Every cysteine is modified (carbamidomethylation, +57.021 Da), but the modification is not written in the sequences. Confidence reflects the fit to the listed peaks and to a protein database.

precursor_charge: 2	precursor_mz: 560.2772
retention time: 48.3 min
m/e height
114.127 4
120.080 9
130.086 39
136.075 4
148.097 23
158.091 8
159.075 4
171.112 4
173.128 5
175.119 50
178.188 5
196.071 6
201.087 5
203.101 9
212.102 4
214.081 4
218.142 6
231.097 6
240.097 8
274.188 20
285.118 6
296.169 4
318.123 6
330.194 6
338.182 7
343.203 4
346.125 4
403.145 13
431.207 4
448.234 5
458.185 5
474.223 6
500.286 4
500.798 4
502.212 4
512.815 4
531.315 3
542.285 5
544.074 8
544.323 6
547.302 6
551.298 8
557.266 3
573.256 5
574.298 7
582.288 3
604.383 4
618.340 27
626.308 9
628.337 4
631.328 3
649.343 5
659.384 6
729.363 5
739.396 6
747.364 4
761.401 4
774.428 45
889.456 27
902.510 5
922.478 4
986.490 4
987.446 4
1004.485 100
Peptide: (me2)-SDDGVAVICR (prob. 0.90)
Mods: dimethylation on the N-terminus
Precursor mass error: +0.7 ppm
Cleavages seen: 8 of 9
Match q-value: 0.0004
Measured neutral mass: 1118.540 Da
Peak identities: [(158.091, "y1-NH3"), (171.112, "int VA"), (175.119, "y1"), (203.101, "a2"), (231.097, "b2"), (318.123, "y2-NH3"), (346.125, "b3"), (403.145, "b4"), (431.207, "y3-NH3"), (448.234, "y3"), (474.223, "a5"), (502.212, "b5"), (547.302, "y4"), (573.256, "b6"), (618.340, "y5"), (774.428, "y7"), (889.456, "y8"), (987.446, "y9-NH3"), (1004.485, "y9")]

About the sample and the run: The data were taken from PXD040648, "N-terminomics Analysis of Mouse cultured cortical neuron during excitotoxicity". Sample species: Mus musculus. Recorded for this sample: strain: C57BL/6; material: primary cortical neurons (embryonic, 7 days in vitro); medium: neurobasal medium with B27; extract: N-terminal peptide enrichment (TAILS); fraction: fraction 1. Proteins were subjected to digestion with trypsin. Instrument and fragmentation method: LTQ Orbitrap, HCD.